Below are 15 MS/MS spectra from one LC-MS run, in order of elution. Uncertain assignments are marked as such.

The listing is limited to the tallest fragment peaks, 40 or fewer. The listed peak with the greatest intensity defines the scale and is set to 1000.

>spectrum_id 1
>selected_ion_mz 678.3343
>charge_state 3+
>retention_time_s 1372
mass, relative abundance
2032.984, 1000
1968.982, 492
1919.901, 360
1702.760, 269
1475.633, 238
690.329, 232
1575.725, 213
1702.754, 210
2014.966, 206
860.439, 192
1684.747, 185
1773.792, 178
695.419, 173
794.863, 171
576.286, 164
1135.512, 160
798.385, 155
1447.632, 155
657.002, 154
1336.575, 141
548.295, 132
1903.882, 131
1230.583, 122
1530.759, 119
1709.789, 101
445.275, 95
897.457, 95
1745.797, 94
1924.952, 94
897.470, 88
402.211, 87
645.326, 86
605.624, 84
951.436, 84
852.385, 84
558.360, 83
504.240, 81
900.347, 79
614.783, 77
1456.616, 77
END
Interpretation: LSTHHNLGM[Oxidation]ESDHLNALK - 0.99
Monoisotopic mass: 2031.9796 Da | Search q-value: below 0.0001 | Neutral mass: 2031.981 Da
Interpreted peaks:
445.28,y4
558.36,y5
695.42,y6
897.47,y8
1230.58,y11
1919.90,y17
576.29,b5
690.33,b6
402.21,b7^2
860.44,b8
504.24,b9^2
1475.63,b13
794.86,b14^2
1702.76,b15
1773.79,b16
1530.76,y14-CH4SO
1684.75,b15-H2O
1709.79,b16-CH4SO
548.30,a5
1447.63,a13
1745.80,a16
657.00,prec-CH4SO^3
2032.98,prec

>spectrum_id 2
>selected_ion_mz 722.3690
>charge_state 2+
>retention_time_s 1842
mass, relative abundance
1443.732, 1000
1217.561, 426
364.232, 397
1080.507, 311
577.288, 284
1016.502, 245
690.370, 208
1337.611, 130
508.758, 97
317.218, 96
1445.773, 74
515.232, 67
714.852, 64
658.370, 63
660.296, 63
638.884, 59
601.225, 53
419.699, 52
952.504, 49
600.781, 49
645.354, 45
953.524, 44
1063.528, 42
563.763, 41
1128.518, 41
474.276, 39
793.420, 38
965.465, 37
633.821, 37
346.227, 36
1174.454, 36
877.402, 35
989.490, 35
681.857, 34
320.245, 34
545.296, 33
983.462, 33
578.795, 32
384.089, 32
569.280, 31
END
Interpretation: LLHPTM[Oxidation]M[Oxidation]GDVLGK - 0.90
Monoisotopic mass: 1442.7262 Da | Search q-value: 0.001 | Neutral mass: 1442.723 Da
Interpreted peaks:
317.22,y3
983.46,y9
1080.51,y10
1217.56,y11
364.23,b3
1016.50,y10-CH4SO
600.78,y11-NH3^2
346.23,b3-H2O
419.70,b7-H2O^2
1063.53,b10-CH4SO
690.37,prec-CH4SO^2
1443.73,prec

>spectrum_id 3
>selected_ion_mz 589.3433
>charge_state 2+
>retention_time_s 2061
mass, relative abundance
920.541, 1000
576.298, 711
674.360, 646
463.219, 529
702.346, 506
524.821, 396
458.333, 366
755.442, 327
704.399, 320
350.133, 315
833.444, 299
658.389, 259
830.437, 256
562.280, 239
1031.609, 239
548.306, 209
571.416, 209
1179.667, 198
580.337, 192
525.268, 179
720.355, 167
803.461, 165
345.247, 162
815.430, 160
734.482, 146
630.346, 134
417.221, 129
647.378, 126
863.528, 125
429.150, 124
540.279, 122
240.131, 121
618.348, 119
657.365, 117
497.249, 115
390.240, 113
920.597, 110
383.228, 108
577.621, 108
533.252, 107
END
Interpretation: EKGEYILVVK - 0.99
Monoisotopic mass: 1176.6754 Da | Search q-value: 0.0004 | Neutral mass: 1176.672 Da
Interpreted peaks:
345.25,y3
458.33,y4
571.42,y5
734.48,y6
863.53,y7
920.54,y8
524.82,y9^2
720.36,b6
833.44,b7
417.22,b7^2
1031.61,y9-NH3
240.13,b2-H2O
702.35,b6-H2O
815.43,b7-H2O
580.34,prec-H2O^2
350.13,int GEY
390.24,int YIL
463.22,int GEYI

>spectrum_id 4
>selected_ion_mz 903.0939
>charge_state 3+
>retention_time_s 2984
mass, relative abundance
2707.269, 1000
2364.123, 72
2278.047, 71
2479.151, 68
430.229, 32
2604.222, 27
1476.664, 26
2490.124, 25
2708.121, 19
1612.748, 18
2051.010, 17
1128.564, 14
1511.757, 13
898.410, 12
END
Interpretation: IDDPTDTKPEGWEKPENIPDPDAK - 0.90
Monoisotopic mass: 2706.2661 Da | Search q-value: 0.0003 | Neutral mass: 2706.260 Da
Interpreted peaks:
430.23,y4
2051.01,y18
2364.12,y21
2479.15,y22
1612.75,b14
2278.05,b20
2490.12,b22
2707.27,prec

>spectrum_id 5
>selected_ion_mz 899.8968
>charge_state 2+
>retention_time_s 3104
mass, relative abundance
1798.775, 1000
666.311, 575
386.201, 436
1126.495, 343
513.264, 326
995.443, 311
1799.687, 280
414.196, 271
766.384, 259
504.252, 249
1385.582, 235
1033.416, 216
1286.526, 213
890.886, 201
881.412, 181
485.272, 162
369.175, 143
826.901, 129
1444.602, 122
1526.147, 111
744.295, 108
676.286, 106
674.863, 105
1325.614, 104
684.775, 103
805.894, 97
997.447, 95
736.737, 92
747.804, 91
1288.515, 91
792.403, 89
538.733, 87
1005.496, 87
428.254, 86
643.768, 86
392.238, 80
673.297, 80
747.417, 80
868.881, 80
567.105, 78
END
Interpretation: AGDGIVC[Carbamidomethyl]MNDVYGGTNR - 0.90
Monoisotopic mass: 1797.7774 Da | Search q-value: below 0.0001 | Neutral mass: 1797.779 Da
Interpreted peaks:
504.25,y5
766.38,y7
881.41,y8
995.44,y9
1126.50,y10
1286.53,y11
643.77,y11^2
1385.58,y12
414.20,b5
513.26,b6
673.30,b7
1033.42,b10
386.20,a5
485.27,a6
890.89,prec-H2O^2
1798.78,prec

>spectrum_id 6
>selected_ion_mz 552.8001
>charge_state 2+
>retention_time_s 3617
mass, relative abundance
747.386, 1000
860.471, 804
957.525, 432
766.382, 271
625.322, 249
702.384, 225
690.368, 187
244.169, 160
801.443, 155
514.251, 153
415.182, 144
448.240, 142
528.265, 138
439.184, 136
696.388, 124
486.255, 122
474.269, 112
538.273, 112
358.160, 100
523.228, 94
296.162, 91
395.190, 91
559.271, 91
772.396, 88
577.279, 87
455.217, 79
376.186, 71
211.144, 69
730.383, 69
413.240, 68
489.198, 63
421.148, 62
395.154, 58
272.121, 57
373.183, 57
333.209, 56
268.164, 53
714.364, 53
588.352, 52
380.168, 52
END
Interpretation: FPLGLEDVSK - 0.99
Monoisotopic mass: 1103.5863 Da | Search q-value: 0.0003 | Neutral mass: 1103.586 Da
Interpreted peaks:
333.21,y3
448.24,y4
577.28,y5
690.37,y6
747.39,y7
860.47,y8
957.53,y9
772.40,b7
559.27,y5-H2O
211.14,int PL
268.16,int PLG
358.16,int LED
413.24,int LGLE
415.18,int GLED
625.32,int PLGLED

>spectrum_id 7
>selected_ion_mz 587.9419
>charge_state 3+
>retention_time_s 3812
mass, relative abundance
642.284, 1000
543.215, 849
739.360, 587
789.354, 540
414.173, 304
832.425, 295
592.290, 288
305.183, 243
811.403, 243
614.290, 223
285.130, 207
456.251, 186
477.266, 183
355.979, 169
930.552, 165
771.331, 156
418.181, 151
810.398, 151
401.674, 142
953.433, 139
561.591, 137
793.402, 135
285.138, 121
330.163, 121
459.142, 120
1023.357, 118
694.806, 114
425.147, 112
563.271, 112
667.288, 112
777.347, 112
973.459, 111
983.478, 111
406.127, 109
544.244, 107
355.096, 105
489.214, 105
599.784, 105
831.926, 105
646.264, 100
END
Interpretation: FHEEVFYAFDTATGK - 0.99
Monoisotopic mass: 1760.8046 Da | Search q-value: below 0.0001 | Neutral mass: 1760.804 Da
Interpreted peaks:
305.18,y3
477.27,y5
592.29,y6
739.36,y7
810.40,y8
973.46,y9
285.14,b2
414.17,b3
543.22,b4
642.28,b5
789.35,b6
771.33,b6-H2O
614.29,a5

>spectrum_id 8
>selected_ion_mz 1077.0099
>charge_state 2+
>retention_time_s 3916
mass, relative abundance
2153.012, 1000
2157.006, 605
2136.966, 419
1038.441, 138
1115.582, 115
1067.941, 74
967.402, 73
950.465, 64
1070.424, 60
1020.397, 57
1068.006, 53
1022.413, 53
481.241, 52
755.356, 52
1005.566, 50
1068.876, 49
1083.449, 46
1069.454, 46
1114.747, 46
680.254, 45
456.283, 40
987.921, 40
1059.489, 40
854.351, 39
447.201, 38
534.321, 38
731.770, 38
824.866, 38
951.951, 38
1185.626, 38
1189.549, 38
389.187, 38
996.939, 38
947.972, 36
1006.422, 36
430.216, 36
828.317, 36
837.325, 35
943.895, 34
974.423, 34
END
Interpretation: FSMM[Oxidation]NNLNAPPNSVVC[Carbamidomethyl]LTK - 0.35; alternatively FSM[Oxidation]MNNLNAPPNSVVC[Carbamidomethyl]LTK - 0.20; alternatively other - 0.45
Same sequence; the site is what is uncertain.
Neutral mass: 2152.005 Da
Interpreted peaks (top candidate):
1185.63,y11
854.35,b7
837.33,b7-NH3
1022.41,b9-NH3
1068.01,prec-H2O^2
2153.01,prec

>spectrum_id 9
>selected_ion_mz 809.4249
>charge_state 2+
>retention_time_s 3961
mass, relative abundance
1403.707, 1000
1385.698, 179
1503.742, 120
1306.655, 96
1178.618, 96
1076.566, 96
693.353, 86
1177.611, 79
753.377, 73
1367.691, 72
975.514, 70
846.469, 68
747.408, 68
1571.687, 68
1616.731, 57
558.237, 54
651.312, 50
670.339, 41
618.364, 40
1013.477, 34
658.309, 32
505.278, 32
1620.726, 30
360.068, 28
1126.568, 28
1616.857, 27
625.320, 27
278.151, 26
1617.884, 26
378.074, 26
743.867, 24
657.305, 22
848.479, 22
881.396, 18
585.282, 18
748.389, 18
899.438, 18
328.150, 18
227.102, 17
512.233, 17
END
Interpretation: ITPETTEVELNIMK - 0.99
Monoisotopic mass: 1616.8331 Da | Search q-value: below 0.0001 | Neutral mass: 1616.835 Da
Interpreted peaks:
278.15,y2
505.28,y4
618.36,y5
747.41,y6
846.47,y7
975.51,y8
1076.57,y9
1177.61,y10
1306.66,y11
1403.71,y12
1385.70,y12-H2O
693.35,y12-H2O^2
743.87,y13-H2O^2
625.32,b6-H2O
227.10,int PE
328.15,int TPE
558.24,int PETTE
657.31,int PETTEV
1178.62,y10 13C

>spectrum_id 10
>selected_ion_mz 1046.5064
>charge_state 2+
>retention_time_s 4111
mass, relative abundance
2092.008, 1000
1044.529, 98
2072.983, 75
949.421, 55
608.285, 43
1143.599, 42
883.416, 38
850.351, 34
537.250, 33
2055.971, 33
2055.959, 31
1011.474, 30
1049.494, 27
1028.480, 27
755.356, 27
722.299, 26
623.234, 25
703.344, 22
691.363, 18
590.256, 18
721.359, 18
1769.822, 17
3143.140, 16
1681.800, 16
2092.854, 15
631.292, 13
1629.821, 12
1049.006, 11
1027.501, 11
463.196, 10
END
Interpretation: SPMFC[Carbamidomethyl]VQVVPQQSTLENK - 0.90
Monoisotopic mass: 2091.0129 Da | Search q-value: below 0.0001 | Neutral mass: 2090.998 Da
Interpreted peaks:
691.36,y6
1044.53,y9
1143.60,y10
1629.82,y14
463.20,b4
623.23,b5
722.30,b6
850.35,b7
949.42,b8
1027.50,y9-NH3
2092.01,prec

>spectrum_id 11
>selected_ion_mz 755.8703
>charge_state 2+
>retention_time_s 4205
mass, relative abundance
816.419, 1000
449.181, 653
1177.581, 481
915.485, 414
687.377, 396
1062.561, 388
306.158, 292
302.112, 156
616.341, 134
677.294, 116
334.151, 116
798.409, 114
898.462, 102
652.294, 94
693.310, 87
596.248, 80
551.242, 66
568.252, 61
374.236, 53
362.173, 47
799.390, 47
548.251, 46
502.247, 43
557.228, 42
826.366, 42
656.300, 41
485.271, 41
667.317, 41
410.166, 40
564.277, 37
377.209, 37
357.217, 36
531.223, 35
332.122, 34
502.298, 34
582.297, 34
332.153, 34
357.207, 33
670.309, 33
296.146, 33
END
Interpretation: FWDFVEANQNIK - 0.99
Monoisotopic mass: 1509.7252 Da | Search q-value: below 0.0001 | Neutral mass: 1509.726 Da
Interpreted peaks:
374.24,y3
502.30,y4
616.34,y5
687.38,y6
816.42,y7
915.49,y8
1062.56,y9
1177.58,y10
334.15,b2
449.18,b3
596.25,b4
485.27,y4-NH3
798.41,y7-H2O
799.39,y7-NH3
898.46,y8-NH3
306.16,a2
568.25,a4
302.11,int WD
362.17,int DFV
548.25,int WDFV

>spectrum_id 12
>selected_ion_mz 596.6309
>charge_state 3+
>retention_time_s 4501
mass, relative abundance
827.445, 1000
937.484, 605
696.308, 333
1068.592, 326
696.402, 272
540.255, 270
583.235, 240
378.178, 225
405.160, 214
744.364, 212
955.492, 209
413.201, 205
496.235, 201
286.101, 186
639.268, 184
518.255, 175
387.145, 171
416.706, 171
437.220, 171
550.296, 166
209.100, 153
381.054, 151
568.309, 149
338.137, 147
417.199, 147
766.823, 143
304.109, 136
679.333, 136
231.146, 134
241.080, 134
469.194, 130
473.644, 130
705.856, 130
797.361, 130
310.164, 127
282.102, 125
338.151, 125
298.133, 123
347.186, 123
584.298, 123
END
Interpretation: DSLSTDTLQMVEAHIK - 0.90
Monoisotopic mass: 1786.8771 Da | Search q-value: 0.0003 | Neutral mass: 1786.871 Da
Interpreted peaks:
696.40,y6
827.45,y7
955.49,y8
1068.59,y9
937.48,y8-H2O
405.16,int STDT
417.20,int LSTD

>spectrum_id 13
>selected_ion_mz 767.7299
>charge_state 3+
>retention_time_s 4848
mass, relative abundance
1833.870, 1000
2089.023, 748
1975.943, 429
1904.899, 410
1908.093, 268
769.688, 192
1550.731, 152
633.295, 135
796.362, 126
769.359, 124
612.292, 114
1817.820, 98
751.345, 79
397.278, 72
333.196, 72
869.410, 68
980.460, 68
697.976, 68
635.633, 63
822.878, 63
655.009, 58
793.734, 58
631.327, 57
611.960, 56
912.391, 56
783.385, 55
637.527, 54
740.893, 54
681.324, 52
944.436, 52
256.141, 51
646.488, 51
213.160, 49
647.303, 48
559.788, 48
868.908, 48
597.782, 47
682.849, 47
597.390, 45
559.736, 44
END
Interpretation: VILAAPWYINHINYGQDWK - 0.99
Monoisotopic mass: 2300.1742 Da | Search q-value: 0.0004 | Neutral mass: 2300.168 Da
Interpreted peaks:
333.20,y2
633.30,y5
796.36,y6
1550.73,y12
868.91,y13^2
1833.87,y14
1904.90,y15
1975.94,y16
2089.02,y17
213.16,b2
397.28,b4
944.44,y15-NH3^2
869.41,y13^2 13C

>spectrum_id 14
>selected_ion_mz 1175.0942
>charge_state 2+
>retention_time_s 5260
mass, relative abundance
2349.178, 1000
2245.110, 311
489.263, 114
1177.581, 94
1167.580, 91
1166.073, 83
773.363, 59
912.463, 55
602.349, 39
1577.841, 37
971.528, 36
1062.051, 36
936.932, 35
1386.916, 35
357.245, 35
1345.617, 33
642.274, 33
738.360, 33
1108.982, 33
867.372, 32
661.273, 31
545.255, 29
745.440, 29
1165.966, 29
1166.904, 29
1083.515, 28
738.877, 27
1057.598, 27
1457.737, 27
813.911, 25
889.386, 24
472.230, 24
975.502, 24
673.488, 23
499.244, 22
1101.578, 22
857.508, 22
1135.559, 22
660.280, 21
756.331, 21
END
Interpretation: LDTNTDLYLDQAELAAINLDK - 0.90
Monoisotopic mass: 2348.1747 Da | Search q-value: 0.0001 | Neutral mass: 2348.174 Da
Interpreted peaks:
489.26,y4
602.35,y5
857.51,y8
1057.60,y10
545.26,b5
660.28,b6
773.36,b7
642.27,b6-H2O
756.33,b7-NH3
1345.62,b12-H2O
1166.07,prec-H2O^2
2349.18,prec

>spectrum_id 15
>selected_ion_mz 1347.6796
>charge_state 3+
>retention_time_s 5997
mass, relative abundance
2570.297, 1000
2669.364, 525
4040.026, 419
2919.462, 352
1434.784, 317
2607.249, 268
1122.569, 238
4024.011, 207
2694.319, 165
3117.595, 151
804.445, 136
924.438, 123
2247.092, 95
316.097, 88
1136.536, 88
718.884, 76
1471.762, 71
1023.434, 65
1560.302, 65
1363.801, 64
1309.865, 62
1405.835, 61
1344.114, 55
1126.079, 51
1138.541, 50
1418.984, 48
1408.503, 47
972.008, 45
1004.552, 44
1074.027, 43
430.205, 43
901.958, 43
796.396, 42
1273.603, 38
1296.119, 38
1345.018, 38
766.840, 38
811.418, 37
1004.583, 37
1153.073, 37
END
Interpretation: DVNPQELQVVSYVPNFAYTVDDLPGLYTVQDTLISK - 0.60; alternatively other - 0.40
Neutral mass: 4040.017 Da
Interpreted peaks:
804.45,y7
1004.55,y9
1434.78,y13
2570.30,y23
2669.36,y24
2919.46,y26
3117.60,y28
924.44,b8
1122.57,b10
1471.76,b13
2607.25,b23
2247.09,b20-NH3
430.21,int PNFA

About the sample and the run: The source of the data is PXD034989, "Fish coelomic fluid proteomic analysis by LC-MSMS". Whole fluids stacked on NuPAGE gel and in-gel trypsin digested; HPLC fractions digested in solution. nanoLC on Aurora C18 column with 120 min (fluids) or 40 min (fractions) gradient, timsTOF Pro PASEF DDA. For digestion, trypsin was used. Run on timsTOF Pro.